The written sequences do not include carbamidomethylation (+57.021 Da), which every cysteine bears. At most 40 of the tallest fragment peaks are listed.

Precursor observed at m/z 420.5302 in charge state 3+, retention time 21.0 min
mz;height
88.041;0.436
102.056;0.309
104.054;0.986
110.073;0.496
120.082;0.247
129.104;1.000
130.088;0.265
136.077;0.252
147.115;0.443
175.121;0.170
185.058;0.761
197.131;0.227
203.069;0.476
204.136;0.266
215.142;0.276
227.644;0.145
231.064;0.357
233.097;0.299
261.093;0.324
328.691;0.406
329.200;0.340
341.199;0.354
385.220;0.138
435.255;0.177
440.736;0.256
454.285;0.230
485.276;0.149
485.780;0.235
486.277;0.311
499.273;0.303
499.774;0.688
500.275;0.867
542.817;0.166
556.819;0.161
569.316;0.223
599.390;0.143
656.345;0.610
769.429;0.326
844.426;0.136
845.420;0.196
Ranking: {"DDMELSDLHGK": "very strong, 99%"}
PTMs: none
Formula: C51H82N14O21S
Intensity explained: 56%
Protein: Pyruvate dehydrogenase phosphatase regulatory subunit, mitochondrial (PDPR, Q8NCN5)
Residues: 869-879
Species: Homo sapiens
Stretches of unproven order: M3-E4
Annotated peaks: a1 at 88.041, imm. E at 102.056, imm. M at 104.054, imm. H at 110.073, y1-H2O at 129.104, y1-NH3 at 130.088, y1 at 147.115, a2 at 203.069, y2 at 204.136, y4^2 at 227.644, b2 at 231.064, ME-CO internal at 233.097, ME internal at 261.093, y3 at 341.199, y7^2 at 385.220, y8-H2O^2 at 440.736, y4 at 454.285, y5 at 569.316, y6 at 656.345, y7 at 769.429

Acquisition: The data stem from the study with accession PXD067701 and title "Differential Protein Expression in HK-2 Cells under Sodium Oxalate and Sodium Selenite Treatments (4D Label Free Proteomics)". The sample is from Homo sapiens. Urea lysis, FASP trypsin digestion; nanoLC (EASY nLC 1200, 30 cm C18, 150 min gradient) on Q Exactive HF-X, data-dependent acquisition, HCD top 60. Sample details: strain: HK-2; material: cells. Proteins were digested with trypsin. Peptide fragmentation: HCD.